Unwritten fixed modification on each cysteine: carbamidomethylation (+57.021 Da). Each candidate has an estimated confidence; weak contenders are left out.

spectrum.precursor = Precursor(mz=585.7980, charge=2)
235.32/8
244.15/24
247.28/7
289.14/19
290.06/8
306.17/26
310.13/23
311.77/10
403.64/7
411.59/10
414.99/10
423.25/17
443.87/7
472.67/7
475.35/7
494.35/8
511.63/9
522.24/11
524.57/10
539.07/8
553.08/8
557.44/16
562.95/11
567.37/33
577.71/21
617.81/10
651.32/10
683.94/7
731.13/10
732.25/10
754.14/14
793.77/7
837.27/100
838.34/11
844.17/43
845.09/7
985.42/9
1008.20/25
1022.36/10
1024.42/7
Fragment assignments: y2 310.13, y3 423.25, y5 651.32, y7 837.27, b8 1024.42, a2 306.17, y7 iso1 838.34
Ranking:
- WFGEDIIYK	0.99
Modifications: none
Formula: C58H79N11O15
Mass error: +4.9 ppm
Matched intensity: 32%
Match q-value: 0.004
Neutral mass: 1169.581 Da
Residues whose order the peaks leave open: W1-F2, G3-E4, D5-I6

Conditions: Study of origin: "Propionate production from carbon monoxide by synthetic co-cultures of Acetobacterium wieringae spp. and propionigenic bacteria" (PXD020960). Species listed for the study: Acetobacterium wieringae and Anaerotignum neopropionicum DSM 3847. Digestion protease: trypsin. The measurements used LTQ Orbitrap as the mass spectrometer and CID for fragmentation. Fragment masses are of low resolution, good to about 0.5 m/z.